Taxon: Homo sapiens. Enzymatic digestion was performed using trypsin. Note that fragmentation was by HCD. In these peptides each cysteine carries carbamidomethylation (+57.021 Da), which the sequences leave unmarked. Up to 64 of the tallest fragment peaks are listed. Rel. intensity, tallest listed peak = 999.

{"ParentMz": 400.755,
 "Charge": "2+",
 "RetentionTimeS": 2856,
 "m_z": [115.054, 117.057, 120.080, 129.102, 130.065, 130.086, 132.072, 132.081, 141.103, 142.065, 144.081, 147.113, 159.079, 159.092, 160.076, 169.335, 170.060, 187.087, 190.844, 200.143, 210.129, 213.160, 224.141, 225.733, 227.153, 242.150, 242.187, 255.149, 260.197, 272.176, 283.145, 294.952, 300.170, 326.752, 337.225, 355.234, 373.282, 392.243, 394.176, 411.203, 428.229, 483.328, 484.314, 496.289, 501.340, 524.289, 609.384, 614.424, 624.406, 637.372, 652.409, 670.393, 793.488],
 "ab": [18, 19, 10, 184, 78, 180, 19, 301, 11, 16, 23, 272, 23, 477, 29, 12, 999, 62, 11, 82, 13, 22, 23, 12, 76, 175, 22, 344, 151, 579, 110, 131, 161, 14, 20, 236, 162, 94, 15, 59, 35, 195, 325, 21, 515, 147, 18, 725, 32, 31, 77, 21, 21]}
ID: WIQLLK
Match probability: 98%
PTMs: none; Elemental formula: C40H65N9O8; Theoretical neutral mass: 799.4956 Da; Cleavages seen: 5 of 5; Measured neutral mass: 799.495 Da
Peak labels:
129.102,y1-18
130.086,y1-17
147.113,y1
159.092,immonium W
242.150,int(IQ)
242.187,y2-18
260.197,y2
272.176,a2
300.170,b2
355.234,int(IQL)
373.282,y3
392.243,precursor-17^2+
411.203,b3-17
428.229,b3
483.328,y4-18
484.314,y4-17
501.340,y4
524.289,b4-17
614.424,y5
637.372,b5-17